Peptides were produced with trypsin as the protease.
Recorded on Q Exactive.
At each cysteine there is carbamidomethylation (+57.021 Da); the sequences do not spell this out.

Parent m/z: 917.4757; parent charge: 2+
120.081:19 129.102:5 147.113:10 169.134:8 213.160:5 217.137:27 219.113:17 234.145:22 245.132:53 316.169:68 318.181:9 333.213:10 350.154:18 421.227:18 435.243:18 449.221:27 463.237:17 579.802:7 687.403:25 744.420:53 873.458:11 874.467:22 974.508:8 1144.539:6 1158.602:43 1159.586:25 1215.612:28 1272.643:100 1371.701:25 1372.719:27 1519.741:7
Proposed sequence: IMAFVGGPSTEGPGSIVSK 99%
Modified residues: none
Elemental formula: C81H132N20O26S
Monoisotopic mass: 1832.9342 Da
Share of listed intensity explained: 85%
Bond coverage: 13 of 18
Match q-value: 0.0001
Residues the ladder does not order: I1-M2, P8-S9, P13-I16
Peak annotations: 1272.643 -> y14; 316.169 -> b3; 744.420 -> y8; 245.132 -> b2; 1158.602 -> y12; 1215.612 -> y13; 217.137 -> a2; 449.221 -> int. MAFV; 687.403 -> y7; 1371.701 -> y15; 234.145 -> y2; 120.081 -> Imm-F; 435.243 -> a4; 350.154 -> int. MAF; 463.237 -> b4; 219.113 -> int. AF; 873.458 -> y9; 333.213 -> y3; 147.113 -> y1; 318.181 -> int. AFV; 974.508 -> y10; 579.802 -> y12^2; 213.160 -> int. IV; 129.102 -> y1-18